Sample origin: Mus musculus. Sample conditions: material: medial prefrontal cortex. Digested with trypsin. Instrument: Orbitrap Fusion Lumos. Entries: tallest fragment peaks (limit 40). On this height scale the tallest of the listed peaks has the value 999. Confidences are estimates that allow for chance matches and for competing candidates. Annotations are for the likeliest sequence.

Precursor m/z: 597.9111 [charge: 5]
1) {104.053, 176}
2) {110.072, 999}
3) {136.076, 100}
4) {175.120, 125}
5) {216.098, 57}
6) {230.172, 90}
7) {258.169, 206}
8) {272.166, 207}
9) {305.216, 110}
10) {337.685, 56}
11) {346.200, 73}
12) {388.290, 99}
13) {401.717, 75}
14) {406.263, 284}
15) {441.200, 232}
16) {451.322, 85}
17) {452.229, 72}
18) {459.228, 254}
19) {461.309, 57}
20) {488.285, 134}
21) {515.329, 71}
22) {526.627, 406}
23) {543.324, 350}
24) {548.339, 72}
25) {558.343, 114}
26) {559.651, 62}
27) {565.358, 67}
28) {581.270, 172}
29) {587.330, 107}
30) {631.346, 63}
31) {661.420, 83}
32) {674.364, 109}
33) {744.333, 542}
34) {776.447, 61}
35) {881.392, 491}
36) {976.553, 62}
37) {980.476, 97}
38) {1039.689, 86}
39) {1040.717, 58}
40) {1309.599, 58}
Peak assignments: imm M at 104.05, imm H at 110.07, imm Y at 136.08, y1 at 175.12, TN internal at 216.10, b2++ at 272.17, whole tag at 305.22, b3++ at 337.69, b4++ at 401.72, b1 at 406.26, y6++ at 441.20, y3 at 452.23, b5++ at 459.23, b7+++ at 488.29, a2 at 515.33, b8+++ at 526.63, b2 at 543.32, K[TMTpro]D internal at 548.34, b9+++ at 559.65, y4 at 581.27, b11+++ at 631.35, DLK[TMTpro] internal at 661.42, b3 at 674.36, y5 at 744.33, DLK[TMTpro]D internal at 776.45, y6 at 881.39, y10 at 1309.60
Sequences that fit: {"[TMTpro]-THMQDLK[TMTpro]DVTNNVHYENYR": "confident, 99%"}
Error: +4.4 ppm | Matched intensity: 82% | Bond coverage: 14 of 18 | From protein: Septin-7 (Septin7, O55131) | Neutral mass: 2984.519 Da | Stretches of unproven order: L6-K7, T10-N11, N12-V13, N17-Y18